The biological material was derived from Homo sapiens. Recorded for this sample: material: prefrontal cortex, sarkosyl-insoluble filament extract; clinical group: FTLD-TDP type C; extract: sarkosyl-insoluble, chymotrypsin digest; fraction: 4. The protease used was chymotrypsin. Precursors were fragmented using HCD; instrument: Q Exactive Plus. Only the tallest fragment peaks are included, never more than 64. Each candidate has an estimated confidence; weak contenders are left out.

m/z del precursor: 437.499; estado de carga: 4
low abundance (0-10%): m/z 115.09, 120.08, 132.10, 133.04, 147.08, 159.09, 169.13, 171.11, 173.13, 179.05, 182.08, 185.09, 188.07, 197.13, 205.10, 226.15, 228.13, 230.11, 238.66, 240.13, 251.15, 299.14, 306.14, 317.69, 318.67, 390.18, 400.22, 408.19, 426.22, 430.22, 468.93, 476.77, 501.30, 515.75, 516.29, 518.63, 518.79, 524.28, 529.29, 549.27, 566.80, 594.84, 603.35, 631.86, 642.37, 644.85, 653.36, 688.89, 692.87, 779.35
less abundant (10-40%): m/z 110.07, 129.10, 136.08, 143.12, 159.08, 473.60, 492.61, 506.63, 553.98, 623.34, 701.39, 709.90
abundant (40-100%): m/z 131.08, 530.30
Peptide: SAAVGVGPRPPRERGQL, 99%
Calculated mass: 1745.9649 Da
Backbone bonds with an ion: 8 of 16
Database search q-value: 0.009
Protein: IQ motif and SEC7 domain-containing protein 2 (IQSEC2, Q5JU85)
Location: 189-205
Annotation: 530.30 y15(3+); 131.08 a2; 506.63 y14(3+); 159.08 b2; 473.60 y13(3+); 701.39 y13-NH3(2+); 143.12 int. AV-CO; 709.90 y13(2+); 553.98 y16(3+); 623.34 y11-NH3(2+); 171.11 int. AV; 631.86 y11(2+); 230.11 b3; 132.10 y1; 228.13 int. AVG; 524.28 b7-H2O; 476.77 y8(2+); 594.84 y10-NH3(2+); 603.35 y10(2+)